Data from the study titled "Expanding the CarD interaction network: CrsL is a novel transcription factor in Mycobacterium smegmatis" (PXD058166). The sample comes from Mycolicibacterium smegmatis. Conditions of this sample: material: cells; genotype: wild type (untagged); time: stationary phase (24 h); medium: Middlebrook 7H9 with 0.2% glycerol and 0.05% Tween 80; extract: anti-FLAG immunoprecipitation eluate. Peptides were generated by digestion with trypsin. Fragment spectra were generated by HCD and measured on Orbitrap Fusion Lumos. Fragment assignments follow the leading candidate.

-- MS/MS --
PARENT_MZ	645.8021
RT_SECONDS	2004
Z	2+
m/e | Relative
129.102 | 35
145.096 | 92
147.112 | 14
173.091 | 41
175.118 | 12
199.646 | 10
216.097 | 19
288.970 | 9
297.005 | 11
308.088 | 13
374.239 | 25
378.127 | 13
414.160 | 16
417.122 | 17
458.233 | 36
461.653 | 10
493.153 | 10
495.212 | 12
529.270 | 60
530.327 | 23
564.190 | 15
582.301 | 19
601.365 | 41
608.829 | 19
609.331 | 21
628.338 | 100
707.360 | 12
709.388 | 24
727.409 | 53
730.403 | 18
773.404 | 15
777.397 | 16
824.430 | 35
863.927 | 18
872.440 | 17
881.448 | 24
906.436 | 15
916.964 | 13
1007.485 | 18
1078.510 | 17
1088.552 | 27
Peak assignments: 175.118 = y1 +R | 458.233 = y4 +PGE | 529.270 = y5 +A | 628.338 = y6 +V | 727.409 = y7 +V | 417.122 = b4 | 564.190 = b5 +F | 709.388 = y7-H2O | 378.127 = DDF internal | 493.153 = DDDF internal
Rank 1: ADDDFVVAPGER, 0.99
Error: +0.7 ppm | Explained intensity: 33% | Backbone bonds with an ion: 6 of 11 | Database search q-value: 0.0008 | Protein's organism: Mycolicibacterium smegmatis | Precursor neutral mass: 1289.590 Da | Residues whose order the peaks leave open: A1-D4, P9-E11
Likely also present: TANTESIKSAAEEAGVNLK, charge 3, m/z 645.00; its peaks: 147.112 = y1 | 173.091 = b2 | 374.239 = y3 | 530.327 = y5 | 601.365 = y6 | 730.403 = y7 | 1088.552 = y11